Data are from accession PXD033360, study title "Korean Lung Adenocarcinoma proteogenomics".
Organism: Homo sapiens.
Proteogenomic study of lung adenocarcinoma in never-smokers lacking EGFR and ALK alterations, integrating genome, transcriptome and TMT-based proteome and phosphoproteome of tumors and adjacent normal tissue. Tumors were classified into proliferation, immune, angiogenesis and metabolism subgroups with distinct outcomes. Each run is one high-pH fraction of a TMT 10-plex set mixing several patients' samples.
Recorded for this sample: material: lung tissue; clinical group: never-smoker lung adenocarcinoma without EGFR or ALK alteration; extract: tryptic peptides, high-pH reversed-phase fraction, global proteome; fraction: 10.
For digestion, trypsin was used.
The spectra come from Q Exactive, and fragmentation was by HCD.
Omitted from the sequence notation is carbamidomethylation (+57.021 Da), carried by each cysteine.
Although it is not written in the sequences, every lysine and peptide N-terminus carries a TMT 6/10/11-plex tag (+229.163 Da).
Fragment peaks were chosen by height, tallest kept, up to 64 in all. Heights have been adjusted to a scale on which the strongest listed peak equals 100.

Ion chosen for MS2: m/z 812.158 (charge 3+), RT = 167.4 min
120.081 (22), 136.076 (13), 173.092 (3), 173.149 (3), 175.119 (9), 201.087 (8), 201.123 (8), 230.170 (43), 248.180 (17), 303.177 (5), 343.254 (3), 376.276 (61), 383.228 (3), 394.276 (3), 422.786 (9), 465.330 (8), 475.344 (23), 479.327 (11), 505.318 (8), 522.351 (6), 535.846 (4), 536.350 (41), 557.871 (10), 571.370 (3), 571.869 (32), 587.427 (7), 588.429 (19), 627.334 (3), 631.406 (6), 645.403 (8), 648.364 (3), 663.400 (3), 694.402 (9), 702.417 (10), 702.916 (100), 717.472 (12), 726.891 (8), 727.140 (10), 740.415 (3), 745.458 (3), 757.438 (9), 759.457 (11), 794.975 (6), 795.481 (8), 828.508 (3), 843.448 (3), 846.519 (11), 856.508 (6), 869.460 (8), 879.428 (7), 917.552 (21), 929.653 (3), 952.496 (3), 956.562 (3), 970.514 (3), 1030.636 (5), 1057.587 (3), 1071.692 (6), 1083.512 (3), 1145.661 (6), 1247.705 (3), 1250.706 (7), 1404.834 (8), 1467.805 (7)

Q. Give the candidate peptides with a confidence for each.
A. KLSGLNAFDIAEELVK
Estimated probability: 99%
Lower-ranked matches: -

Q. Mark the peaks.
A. 376.276 (y1), 475.344 (y2), 588.429 (y3), 717.472 (y4), 846.519 (y5), 917.552 (y6), 1030.636 (y7), 1145.661 (y8), 587.427 (b1), 394.276 (b3 2+), 422.786 (b4 2+), 479.327 (b5 2+), 1071.692 (b6), 536.350 (b6 2+), 571.869 (b7 2+), 645.403 (b8 2+), 1404.834 (b9), 702.916 (b9 2+), 759.457 (b10 2+), 794.975 (b11 2+), 828.508 (y5-H2O), 694.402 (b9-NH3 2+), 173.092 (int(AE-CO)), 201.087 (int(AE)), 201.123 (int(LS)), 120.081 (immonium F), 230.170 (whole tag), 795.481 (b11 2+ iso1)

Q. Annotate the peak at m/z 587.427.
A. That's b1 at m/z 587.427, in other words the first residue (K), charge 1+.

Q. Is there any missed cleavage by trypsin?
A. Missed sites: 1, after K1.

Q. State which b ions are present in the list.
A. b1, b3, b4, b5, b6, b7, b8, b9, b10 and b11.